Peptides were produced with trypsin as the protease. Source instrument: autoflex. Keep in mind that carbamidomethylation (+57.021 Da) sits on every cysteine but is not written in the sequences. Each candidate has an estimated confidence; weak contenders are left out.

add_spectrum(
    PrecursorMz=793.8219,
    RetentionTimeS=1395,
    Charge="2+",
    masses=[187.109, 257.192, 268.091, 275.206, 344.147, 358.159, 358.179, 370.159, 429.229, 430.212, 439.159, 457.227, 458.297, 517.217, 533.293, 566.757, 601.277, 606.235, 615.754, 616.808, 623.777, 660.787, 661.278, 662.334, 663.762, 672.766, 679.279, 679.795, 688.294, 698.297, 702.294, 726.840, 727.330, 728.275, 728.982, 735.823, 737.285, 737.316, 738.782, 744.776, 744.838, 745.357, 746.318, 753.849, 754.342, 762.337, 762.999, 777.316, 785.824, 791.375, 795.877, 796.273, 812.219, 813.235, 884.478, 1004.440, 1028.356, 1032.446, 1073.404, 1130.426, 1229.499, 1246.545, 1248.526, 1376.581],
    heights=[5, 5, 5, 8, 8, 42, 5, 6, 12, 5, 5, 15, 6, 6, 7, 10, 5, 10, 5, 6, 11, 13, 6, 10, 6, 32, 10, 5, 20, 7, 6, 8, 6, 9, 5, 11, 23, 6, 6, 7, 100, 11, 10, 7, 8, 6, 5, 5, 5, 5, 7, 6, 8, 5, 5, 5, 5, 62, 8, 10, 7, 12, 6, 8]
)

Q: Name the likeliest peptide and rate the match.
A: IEDVGS[Phospho]DEEEEKK
Reliability: near certain, 99%

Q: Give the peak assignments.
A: 275.206 [y2+] | 344.147 [internal EDV] | 358.159 [b3+] | 457.227 [b4+] | 533.293 [y4+] | 606.235 [y10-H2O++] | 623.777 [y11-H3PO4++] | 662.334 [y5+] | 663.762 [y11-H2O++] | 672.766 [y11++] | 688.294 [y12-H3PO4++] | 698.297 [b7-H3PO4+] | 728.275 [y12-H2O++] | 737.285 [y12++] | 744.838 [prec-H3PO4++] | 791.375 [y6+] | 796.273 [b7+] | 1032.446 [y9-H3PO4+] | 1073.404 [y8+] | 1130.426 [y9+] | 1229.499 [y10+] | 1246.545 [y11-H3PO4+]